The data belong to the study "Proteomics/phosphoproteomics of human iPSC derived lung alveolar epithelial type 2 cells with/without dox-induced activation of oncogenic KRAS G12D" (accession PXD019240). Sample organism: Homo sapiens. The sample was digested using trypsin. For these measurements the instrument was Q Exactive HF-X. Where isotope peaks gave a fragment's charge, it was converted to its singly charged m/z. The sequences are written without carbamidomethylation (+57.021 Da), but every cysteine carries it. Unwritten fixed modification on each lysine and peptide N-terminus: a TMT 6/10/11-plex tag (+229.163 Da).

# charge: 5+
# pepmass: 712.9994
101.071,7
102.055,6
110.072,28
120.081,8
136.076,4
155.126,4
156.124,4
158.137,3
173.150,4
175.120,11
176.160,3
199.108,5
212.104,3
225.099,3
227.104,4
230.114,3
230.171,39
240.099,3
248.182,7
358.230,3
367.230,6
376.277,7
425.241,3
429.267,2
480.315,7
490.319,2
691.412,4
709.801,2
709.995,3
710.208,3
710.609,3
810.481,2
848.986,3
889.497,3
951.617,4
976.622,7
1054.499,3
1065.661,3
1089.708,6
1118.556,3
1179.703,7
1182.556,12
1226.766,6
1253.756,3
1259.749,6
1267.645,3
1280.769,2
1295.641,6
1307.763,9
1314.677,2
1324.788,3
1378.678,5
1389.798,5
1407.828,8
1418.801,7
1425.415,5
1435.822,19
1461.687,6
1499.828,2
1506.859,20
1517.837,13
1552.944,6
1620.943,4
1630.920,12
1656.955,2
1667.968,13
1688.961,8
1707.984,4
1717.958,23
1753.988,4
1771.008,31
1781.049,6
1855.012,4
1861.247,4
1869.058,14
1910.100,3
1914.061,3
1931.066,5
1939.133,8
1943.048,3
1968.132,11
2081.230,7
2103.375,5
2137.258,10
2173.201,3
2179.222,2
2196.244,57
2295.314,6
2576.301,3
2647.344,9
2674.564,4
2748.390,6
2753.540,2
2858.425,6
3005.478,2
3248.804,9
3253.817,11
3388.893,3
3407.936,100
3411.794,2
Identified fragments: 230.17: whole tag; 110.07: immonium H; 1717.96: y13+; 1506.86: b9+; 1435.82: b8+; 1517.84: y11+; 1630.92: y12+; 175.12: y1+; 1307.76: b7+; 1407.83: a8+; 1688.96: b11-H2O+; 101.07: immonium Q; 1179.70: b6+; 1418.80: b8-NH3+; 1259.75: y9+; 102.06: immonium E; 1931.07: b13+; 1855.01: y14+; 951.62: b4+; 1065.66: b5+; 2173.20: b15+; 1499.83: y11-H2O+; 810.48: b10++
Proposed peptide: INKHNNQQALSHSIEEGLKIQAMNR (confidence 99%)
Molecular formula: C144[13C]12H261N44[15N]3O45S
Error: -0.2 ppm
Intensity explained: 31%
Cleavages seen: 14 of 24
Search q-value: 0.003
Protein: E3 ubiquitin-protein ligase RING2 (RNF2, Q99496)
Protein positions: 131-155
Order not shown by the fragments: I1-H4, G17-N24